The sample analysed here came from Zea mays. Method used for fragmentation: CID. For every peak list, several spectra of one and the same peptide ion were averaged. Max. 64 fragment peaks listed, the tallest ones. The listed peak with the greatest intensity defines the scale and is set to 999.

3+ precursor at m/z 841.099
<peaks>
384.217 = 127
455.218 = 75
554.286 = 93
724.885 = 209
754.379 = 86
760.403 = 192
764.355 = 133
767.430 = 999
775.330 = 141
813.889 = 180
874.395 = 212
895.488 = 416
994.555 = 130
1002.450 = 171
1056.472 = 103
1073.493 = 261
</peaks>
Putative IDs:
  ITASC[+57.0215]NQVQAPTQQVQPPLLGDR [90%]
Modifications: carbamidomethylation on C5 | Molecular formula: C106H177N33O36S | Order not shown by the fragments: I1-Q7, P11-Q14, P17-R23
Peaks accounted for: 384.217: y7^2; 455.218: internal-PTQQ; 554.286: internal-PTQQV; 724.885: y13^2; 760.403: y14^2; 767.430: y7; 775.330: b7; 874.395: b8; 895.488: y8; 994.555: y9; 1002.450: b9; 1056.472: b10-NH3; 1073.493: b10